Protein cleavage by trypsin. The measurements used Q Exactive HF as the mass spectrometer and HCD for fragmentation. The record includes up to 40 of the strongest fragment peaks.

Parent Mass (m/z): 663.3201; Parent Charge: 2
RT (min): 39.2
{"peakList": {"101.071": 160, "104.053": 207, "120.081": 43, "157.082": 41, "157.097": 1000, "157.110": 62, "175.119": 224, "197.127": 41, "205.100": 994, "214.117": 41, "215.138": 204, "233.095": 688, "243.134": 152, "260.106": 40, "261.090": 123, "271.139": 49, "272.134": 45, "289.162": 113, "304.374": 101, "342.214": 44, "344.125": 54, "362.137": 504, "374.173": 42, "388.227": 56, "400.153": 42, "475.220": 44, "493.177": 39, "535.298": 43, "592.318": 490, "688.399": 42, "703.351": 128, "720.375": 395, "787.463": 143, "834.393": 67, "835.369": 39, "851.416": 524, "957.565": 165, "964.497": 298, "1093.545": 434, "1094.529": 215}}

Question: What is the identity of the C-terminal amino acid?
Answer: The residue is arginine (R).

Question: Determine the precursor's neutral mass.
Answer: 1324.626 Da, found by subtracting 1.00728 from the m/z and multiplying the difference by 2.

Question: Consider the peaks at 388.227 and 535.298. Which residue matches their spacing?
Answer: The gap equals 147.071 and corresponds to phenylalanine (F), which has a residue mass of 147.068.

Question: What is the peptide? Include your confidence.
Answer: {"TMELMQGFVNR": "99%"}

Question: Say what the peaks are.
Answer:
101.071 imm Q
104.053 imm M
120.081 imm F
175.119 y(1)+
205.100 a(2)+
214.117 int. VN
215.138 int. EL-CO
233.095 b(2)+
243.134 int. EL
260.106 int. MQ
261.090 int. ME
272.134 y(2)-NH3+
289.162 y(2)+
344.125 b(3)-H2O+
362.137 b(3)+
374.173 int. MEL
388.227 y(3)+
475.220 b(4)+
535.298 y(4)+
592.318 y(5)+
703.351 y(6)-NH3+
720.375 y(6)+
834.393 y(7)-NH3+
851.416 y(7)+
964.497 y(8)+
1093.545 y(9)+

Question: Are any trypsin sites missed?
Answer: None were missed.

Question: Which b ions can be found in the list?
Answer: b2, b3 and b4.